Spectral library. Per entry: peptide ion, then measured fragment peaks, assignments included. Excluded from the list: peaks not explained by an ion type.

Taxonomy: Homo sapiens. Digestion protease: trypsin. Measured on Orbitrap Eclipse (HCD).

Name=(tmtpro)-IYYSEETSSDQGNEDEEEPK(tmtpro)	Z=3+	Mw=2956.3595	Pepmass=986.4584
305.213 | 10 <cleaved tag>
390.303 | 9 <a1>
418.297 | 34 <b1>
451.318 | 8 <y1>
548.371 | 100 <y2>
581.360 | 17 <b2>
659.405 | 13 <y3-H2O>
677.413 | 12 <y3>
716.429 | 6 <a3>
744.423 | 21 <b3>
806.456 | 12 <y4>
813.442 | 6 <b4-H2O>
831.452 | 11 <b4>
935.496 | 7 <y5>
960.495 | 18 <b5>
1089.539 | 17 <b6>
1190.585 | 18 <b7>
1346.629 | 7 <b9-H2O>
END
Confidence in the match: firm, 99%

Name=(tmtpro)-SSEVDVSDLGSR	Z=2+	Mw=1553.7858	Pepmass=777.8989
158.092 | 4 <y1-NH3>
175.118 | 13 <y1>
215.102 | 2 <internal VD>
245.123 | 4 <y2-NH3>
262.150 | 2 <y2>
302.145 | 6 <y3-NH3>
305.213 | 4 <cleaved tag>
319.171 | 5 <y3>
364.250 | 2 <a1>
392.245 | 9 <b1>
414.245 | 2 <y4-H2O>
415.228 | 5 <y4-NH3>
432.255 | 100 <y4>
479.276 | 3 <b2>
529.271 | 2 <y5-H2O>
530.253 | 3 <y5-NH3>
547.281 | 4 <y5>
580.324 | 3 <a3>
608.319 | 13 <b3>
634.313 | 6 <y6>
679.391 | 2 <a4>
707.386 | 6 <b4>
715.370 | 3 <y7-H2O>
733.381 | 60 <y7>
768.892 | 11 <prec-H2O++>
822.413 | 36 <b5>
831.381 | 3 <y8-NH3>
848.407 | 7 <y8>
921.481 | 6 <b6>
947.474 | 10 <y9>
1008.511 | 3 <b7>
1076.516 | 3 <y10>
1105.528 | 3 <b8-H2O>
1123.538 | 24 <b8>
1163.547 | 9 <y11>
1236.621 | 2 <b9>
END
Confidence in the match: firm, 99%